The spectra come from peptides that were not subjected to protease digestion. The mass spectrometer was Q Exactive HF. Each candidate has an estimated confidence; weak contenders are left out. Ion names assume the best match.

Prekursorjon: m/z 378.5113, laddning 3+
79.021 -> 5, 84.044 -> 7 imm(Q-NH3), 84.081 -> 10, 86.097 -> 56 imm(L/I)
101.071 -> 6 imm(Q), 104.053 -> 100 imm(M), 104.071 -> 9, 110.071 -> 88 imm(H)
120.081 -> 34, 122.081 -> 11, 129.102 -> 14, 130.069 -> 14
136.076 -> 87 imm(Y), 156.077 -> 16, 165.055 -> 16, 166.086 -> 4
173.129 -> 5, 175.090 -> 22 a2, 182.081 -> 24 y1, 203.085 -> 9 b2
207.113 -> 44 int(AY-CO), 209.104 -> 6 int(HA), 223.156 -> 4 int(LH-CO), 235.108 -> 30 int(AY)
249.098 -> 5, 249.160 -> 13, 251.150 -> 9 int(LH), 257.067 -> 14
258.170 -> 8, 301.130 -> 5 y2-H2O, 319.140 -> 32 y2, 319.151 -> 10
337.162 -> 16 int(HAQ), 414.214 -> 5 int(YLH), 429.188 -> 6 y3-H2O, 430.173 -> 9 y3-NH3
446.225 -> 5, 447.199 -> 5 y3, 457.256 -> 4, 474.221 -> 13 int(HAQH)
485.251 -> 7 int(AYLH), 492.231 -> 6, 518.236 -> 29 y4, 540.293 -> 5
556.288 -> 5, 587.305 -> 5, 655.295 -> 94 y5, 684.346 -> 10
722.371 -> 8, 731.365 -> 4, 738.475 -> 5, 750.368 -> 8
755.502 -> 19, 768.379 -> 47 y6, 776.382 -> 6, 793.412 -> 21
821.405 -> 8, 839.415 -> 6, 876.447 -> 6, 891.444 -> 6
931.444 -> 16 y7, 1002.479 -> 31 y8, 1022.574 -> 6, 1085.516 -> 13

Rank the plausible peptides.
MAYLHAQHY
Estimated confidence: 99%
Other contenders: none found

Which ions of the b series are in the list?
b2.

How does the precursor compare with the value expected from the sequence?
The mass error is -0.3 ppm, as the calculated m/z is 378.5114.

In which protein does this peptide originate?
Non-receptor tyrosine-protein kinase TYK2 (TYK2, P29597, Homo sapiens), residues 1011 to 1019.